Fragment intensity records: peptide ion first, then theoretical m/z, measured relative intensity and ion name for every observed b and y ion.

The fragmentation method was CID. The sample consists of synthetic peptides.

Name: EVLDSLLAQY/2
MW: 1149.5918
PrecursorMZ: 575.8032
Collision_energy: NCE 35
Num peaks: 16
182.0812 640 y1
229.1183 64 b2
310.1397 397 y2
342.2024 51 b3
381.1768 640 y3
457.2293 102 b4
494.2609 999 y4
544.2613 973 b5
607.3450 102 y5
657.3454 474 b6
694.3770 115 y6
770.4294 525 b7
809.4039 77 y7
841.4666 218 b8
922.4880 26 y8
969.5251 346 b9

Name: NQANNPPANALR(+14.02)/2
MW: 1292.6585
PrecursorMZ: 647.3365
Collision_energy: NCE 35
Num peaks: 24
189.1346 40 y1
243.1088 110 b2
302.2187 30 y2
314.1459 70 b3
328.1979 190 y6^2+
373.2558 60 y3
376.7243 40 y7^2+
428.1888 70 b4
433.7458 70 y8^2+
487.2987 60 y4
490.7672 30 y9^2+
526.2858 80 y10^2+
542.2318 380 b5
558.3358 40 y5
590.3151 60 y11^2+
639.2845 589 b6
655.3886 120 y6
736.3373 20 b7
752.4413 999 y7
807.3744 30 b8
866.4843 220 y8
980.5272 160 y9
1051.5643 210 y10
1105.5385 30 b11

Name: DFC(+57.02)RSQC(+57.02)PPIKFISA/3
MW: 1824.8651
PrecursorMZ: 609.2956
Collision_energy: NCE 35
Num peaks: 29
177.0870 30 y2
263.1026 20 b2
388.2393 20 y7^2+
397.6661 30 b6^2+
423.1333 20 b3
437.2395 340 y4
477.6815 260 b7^2+
516.7809 120 y9^2+
526.2078 70 b8^2+
565.3344 180 y5
574.7343 70 b9^2+
579.2344 20 b4
580.8102 70 y10^2+
624.3263 20 y11^2+
631.2762 70 b10^2+
678.4185 20 y6
695.3237 20 b11^2+
702.3768 50 y12^2+
768.8580 110 b12^2+
775.4713 90 y7
782.3922 180 y13^2+
794.3250 80 b6
825.4000 999 b13^2+
855.9263 10 y14^2+
868.9160 509 b14^2+
872.5240 230 y8
954.3557 190 b7
1032.5547 30 y9
1261.5453 40 b10

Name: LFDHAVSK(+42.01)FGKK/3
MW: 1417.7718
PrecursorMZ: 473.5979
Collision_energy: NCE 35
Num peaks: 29
147.1128 30 y1
240.1525 20 y4^2+
261.1598 100 b2
275.2078 10 y2
292.6450 10 b5^2+
325.2052 40 y5^2+
332.2292 40 y3
342.1792 60 b6^2+
368.7213 40 y6^2+
376.1867 50 b3
418.2554 60 y7^2+
453.7740 130 y8^2+
479.2976 50 y4
513.2456 50 b4
522.3035 260 y9^2+
544.2822 20 b9^2+
572.7929 20 b10^2+
579.8170 909 y10^2+
584.2827 50 b5
636.8404 70 b11^2+
649.4032 30 y5
653.3511 999 y11^2+
683.3511 50 b6
736.4352 60 y6
770.3832 20 b7
835.5036 30 y7
906.5407 20 y8
940.4887 30 b8
1087.5571 10 b9

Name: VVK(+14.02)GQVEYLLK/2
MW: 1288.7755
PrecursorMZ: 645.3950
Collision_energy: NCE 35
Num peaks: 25
199.1441 20 b2
260.1969 190 y2
341.2547 20 b3
373.2809 90 y3
377.7265 10 b7^2+
398.2762 50 b4
446.7606 10 y7^2+
459.2582 120 b8^2+
475.2713 10 y8^2+
515.8002 110 b9^2+
526.3348 130 b5
536.3442 519 y4
546.3266 999 y9^2+
572.3422 50 b10^2+
595.8608 330 y10^2+
625.4032 180 b6
665.3868 70 y5
754.4457 440 b7
764.4553 90 y6
892.5139 50 y7
917.5091 460 b8
949.5353 559 y8
1030.5931 799 b9
1091.6459 210 y9
1143.6772 629 b10

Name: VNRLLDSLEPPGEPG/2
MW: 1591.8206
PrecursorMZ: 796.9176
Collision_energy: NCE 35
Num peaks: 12
456.2089 20 y5
553.2617 869 y6
596.3879 30 b5
682.3043 40 y7
711.4148 430 b6
759.4016 10 b14^2+
882.4203 20 y9
911.5309 90 b8
997.4473 10 y10
1040.5735 999 b9
1137.6262 20 b10
1420.7430 210 b13

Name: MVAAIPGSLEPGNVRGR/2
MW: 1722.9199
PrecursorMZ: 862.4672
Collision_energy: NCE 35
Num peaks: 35
302.1533 150 b3
373.1904 210 b4
388.2415 30 y3
442.7385 20 y8^2+
486.2745 80 b5
487.3099 40 y4
499.2805 20 y9^2+
542.7965 60 y10^2+
571.3073 40 y11^2+
583.3272 20 b6
601.3528 30 y5
619.8336 460 y12^2+
640.3487 40 b7
658.3743 30 y6
676.3757 110 y13^2+
711.8942 60 y14^2+
727.3807 40 b8
747.4128 130 y15^2+
755.4271 999 y7
775.4114 30 b16^2+
796.9470 60 y16^2+
840.4648 80 b9
884.4697 30 y8
969.5074 110 b10
997.5538 40 y9
1066.5602 20 b11
1084.5858 40 y10
1123.5817 20 b12
1141.6073 40 y11
1238.6600 709 y12
1351.7440 30 y13
1422.7811 20 y14
1492.7941 50 b15
1493.8184 40 y15
1549.8156 30 b16

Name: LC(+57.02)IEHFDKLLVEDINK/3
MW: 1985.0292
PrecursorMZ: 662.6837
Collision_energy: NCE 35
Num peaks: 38
261.1557 40 y2
274.1220 120 b2
327.1574 20 b5^2+
359.1925 30 y6^2+
374.2398 110 y3
387.2061 50 b3
400.6916 20 b6^2+
415.7346 20 y7^2+
458.2051 30 b7^2+
472.2766 50 y8^2+
489.2667 140 y4
516.2487 70 b4
522.2526 190 b8^2+
536.3240 70 y9^2+
578.7946 410 b9^2+
593.8375 90 y10^2+
618.3093 400 y5
635.3367 500 b10^2+
653.3076 709 b5
667.3718 20 y11^2+
684.8708 160 b11^2+
717.3777 789 y6
735.9012 260 y12^2+
749.3922 140 b12^2+
800.3760 200 b6
806.9056 460 b13^2+
830.4618 539 y7
856.9645 999 y14^2+
863.4476 90 b14^2+
915.4029 180 b7
920.4691 190 b15^2+
936.9799 110 y15^2+
943.5459 150 y8
1043.4979 120 b8
1071.6409 20 y9
1156.5819 40 b9
1186.6677 20 y10
1269.6660 20 b10

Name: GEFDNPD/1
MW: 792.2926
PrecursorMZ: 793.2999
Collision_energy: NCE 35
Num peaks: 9
231.0975 50 y2
334.1397 30 b3
345.1405 50 y3
449.1667 20 b4
460.1674 110 y4
563.2096 999 b5
607.2358 140 y5
660.2624 490 b6
736.2784 110 y6

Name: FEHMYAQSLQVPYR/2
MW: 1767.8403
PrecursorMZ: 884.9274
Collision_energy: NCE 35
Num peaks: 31
338.1823 10 y2
414.1772 210 b3
435.2350 709 y3
497.7080 10 b8^2+
531.2905 20 y9^2+
534.3035 380 y4
545.2177 210 b4
554.2501 20 b9^2+
618.2793 30 b10^2+
662.3621 260 y5
667.8135 30 b11^2+
678.3425 30 y11^2+
708.2810 290 b5
716.3399 40 b12^2+
746.8719 909 y12^2+
775.4461 200 y6
779.3181 290 b6
797.8716 30 b13^2+
811.3932 60 y13^2+
862.4781 539 y7
907.3767 210 b7
990.5367 390 y8
994.4088 110 b8
1061.5739 649 y9
1107.4928 170 b9
1224.6372 749 y10
1235.5514 400 b10
1334.6198 999 b11
1355.6776 300 y11
1492.7366 30 y12
1594.7358 60 b13

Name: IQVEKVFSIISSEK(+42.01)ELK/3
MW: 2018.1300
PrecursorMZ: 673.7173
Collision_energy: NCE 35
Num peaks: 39
242.1499 60 b2
260.1969 50 y2
299.6816 40 b5^2+
341.2183 60 b3
344.6974 10 y5^2+
349.2158 20 b6^2+
388.2134 40 y6^2+
389.2395 90 y3
422.7500 30 b7^2+
431.7295 80 y7^2+
466.2660 40 b8^2+
470.2609 120 b4
488.2715 200 y8^2+
522.8080 230 b9^2+
544.8135 70 y9^2+
559.3450 230 y4
579.3501 400 b10^2+
588.3295 100 y10^2+
598.3559 120 b5
622.8661 250 b11^2+
661.8638 569 y11^2+
688.3876 190 y5
697.4243 60 b6
711.3979 30 y12^2+
730.9034 60 b13^2+
775.4196 500 y6
815.9562 360 b14^2+
839.9667 100 y14^2+
844.4927 160 b7
862.4517 999 y7
880.4775 589 b15^2+
889.5009 360 y15^2+
931.5247 110 b8
937.0195 609 b16^2+
953.5302 50 y16^2+
975.5357 240 y8
1044.6088 350 b9
1088.6198 20 y9
1157.6929 90 b10